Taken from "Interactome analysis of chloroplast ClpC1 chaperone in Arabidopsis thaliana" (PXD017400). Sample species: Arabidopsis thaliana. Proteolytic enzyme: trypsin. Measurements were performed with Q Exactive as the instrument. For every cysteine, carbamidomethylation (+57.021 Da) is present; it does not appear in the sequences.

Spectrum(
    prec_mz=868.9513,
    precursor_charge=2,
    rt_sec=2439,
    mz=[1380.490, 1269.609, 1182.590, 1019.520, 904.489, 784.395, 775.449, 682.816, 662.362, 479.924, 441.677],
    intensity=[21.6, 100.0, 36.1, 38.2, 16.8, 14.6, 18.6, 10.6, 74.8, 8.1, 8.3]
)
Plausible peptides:
  GLPSLSYDELPSFVGR (confidence 0.90)
PTMs: none | Elemental formula: C79H121N19O25 | Precursor error: +5.7 ppm | Share of listed intensity explained: 82% | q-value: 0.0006 | Neutral mass: 1735.888 Da
Peak identities:
662.362 y6
775.449 y7
904.489 y8
1019.520 y9
1182.590 y10
1269.609 y11